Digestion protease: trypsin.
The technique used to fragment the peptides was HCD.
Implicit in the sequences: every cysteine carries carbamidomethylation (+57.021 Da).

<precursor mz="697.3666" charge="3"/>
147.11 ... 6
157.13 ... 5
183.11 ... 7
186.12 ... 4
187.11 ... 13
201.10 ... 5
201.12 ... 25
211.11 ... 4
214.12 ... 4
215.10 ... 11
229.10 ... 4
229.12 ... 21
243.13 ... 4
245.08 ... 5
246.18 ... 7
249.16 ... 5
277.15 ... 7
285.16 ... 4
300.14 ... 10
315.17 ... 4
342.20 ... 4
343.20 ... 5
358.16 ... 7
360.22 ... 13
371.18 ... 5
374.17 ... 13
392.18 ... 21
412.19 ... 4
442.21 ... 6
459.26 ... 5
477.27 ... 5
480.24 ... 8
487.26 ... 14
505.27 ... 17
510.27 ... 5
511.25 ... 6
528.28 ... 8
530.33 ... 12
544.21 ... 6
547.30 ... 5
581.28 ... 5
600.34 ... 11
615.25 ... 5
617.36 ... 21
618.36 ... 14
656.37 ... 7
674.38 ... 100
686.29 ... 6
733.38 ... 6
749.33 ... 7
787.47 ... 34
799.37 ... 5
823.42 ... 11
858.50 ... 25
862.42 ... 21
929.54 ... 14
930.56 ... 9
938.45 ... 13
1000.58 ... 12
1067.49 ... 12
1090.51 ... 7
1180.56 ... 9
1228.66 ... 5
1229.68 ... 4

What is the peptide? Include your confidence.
{"EVYLIDEPMAAAIGSGLNVK": "very high, 99%"}

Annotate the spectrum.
{"y(7)": 674.38, "y(8)": 787.47, "a(2)": 201.12, "y(9)": 858.50, "b(3)": 392.18, "y(6)": 617.36, "b(7)": 862.42, "b(2)": 229.12, "b(4)": 505.27, "b(5)": 618.36, "b(4)-H2O": 487.26, "y(10)": 929.54, "b(3)-H2O": 374.17, "y(3)": 360.22, "y(5)": 530.33, "y(11)": 1000.58, "b(5)-H2O": 600.34, "internal PMA": 300.14, "b(9)": 1090.51, "y(7)-H2O": 656.37, "internal YL": 277.15, "internal IDE": 358.16, "y(2)": 246.18, "internal PMAAA": 442.21, "y(1)": 147.11, "b(6)": 733.38, "a(4)": 477.27, "internal YL-CO": 249.16, "internal PMAA": 371.18, "internal PM-CO": 201.10, "y(3)-NH3": 343.20, "internal DE": 245.08, "internal LID": 342.20, "b(2)-H2O": 211.11, "internal PM": 229.10, "internal NV-CO": 186.12, "internal IGSG": 315.17, "internal NV": 214.12, "internal GLN": 285.16}
Another precursor seems to contribute: DVLEDFEIQMR [z=2] - b(2) 215.10, y(4) 547.30, y(6) 823.42, y(7) 938.45, y(8) 1067.49, y(9) 1180.56